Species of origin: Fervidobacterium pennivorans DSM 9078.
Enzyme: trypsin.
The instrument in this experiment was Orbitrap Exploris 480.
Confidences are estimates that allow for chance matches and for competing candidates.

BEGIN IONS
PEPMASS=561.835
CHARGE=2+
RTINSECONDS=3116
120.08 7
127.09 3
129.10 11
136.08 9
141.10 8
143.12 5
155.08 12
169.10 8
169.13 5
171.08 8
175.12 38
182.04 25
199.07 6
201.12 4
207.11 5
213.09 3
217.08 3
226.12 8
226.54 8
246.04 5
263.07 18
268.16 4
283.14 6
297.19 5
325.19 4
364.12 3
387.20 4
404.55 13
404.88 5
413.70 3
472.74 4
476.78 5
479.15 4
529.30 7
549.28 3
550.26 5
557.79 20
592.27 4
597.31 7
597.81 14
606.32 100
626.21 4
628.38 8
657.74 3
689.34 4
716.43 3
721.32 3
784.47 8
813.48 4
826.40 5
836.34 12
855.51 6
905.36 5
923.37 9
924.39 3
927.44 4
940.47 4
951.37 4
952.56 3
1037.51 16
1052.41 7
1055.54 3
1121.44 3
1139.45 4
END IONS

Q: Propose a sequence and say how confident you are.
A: GIPAGVVSVPAR [99%]

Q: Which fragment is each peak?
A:
* 143.12 = a2
* 175.12 = y1
* 268.16 = b3
* 476.78 = y10^2
* 529.30 = y5
* 628.38 = y6
* 784.47 = y8
* 855.51 = y9
* 952.56 = y10

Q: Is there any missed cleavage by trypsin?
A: There are none.

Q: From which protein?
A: Peptidase family protein (Ferpe_1344, H9UD28), residues 294 to 305.